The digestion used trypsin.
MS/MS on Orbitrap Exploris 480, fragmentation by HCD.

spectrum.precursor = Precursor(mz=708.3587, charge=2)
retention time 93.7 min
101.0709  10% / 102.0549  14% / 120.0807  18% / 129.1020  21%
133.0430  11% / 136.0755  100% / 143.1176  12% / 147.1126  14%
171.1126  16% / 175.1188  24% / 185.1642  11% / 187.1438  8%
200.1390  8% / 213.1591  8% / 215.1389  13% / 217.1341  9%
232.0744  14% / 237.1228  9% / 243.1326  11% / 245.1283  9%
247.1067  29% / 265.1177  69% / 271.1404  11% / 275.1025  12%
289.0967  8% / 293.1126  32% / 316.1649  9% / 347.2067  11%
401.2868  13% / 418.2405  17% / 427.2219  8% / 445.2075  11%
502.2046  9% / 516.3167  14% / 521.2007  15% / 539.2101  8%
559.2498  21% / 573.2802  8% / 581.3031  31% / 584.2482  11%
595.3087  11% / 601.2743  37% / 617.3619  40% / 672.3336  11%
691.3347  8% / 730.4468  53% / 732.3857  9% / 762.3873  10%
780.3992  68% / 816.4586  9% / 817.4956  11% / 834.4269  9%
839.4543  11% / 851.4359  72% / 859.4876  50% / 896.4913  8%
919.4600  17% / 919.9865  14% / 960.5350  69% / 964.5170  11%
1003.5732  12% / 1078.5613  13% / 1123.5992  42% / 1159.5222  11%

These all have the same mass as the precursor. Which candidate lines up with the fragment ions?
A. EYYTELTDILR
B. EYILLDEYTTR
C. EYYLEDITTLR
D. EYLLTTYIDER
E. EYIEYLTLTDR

Answer: A

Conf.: 0.99
Marked peaks:
136.0755  immonium Y
960.5350  y8
265.1177  a2
730.4468  y6
859.4876  y7
1123.5992  y9
617.3619  y5
293.1126  b2
175.1188  y1
102.0549  a1
516.3167  y4
215.1389  LT internal
401.2868  y3
275.1025  b2-H2O
243.1326  EL internal
187.1438  LT-CO internal
539.2101  b4-H2O
Probably mixed in: AC[+57.0215]GVNVPFAENLAAQYAATR [z=3] - b2 232.0744, b3 289.0967, y4 418.2405, b5 502.2046, y5 581.3031, b6 601.2743, y7 780.3992, y8 851.4359, y9 964.5170, y10 1078.5613, b11 1159.5222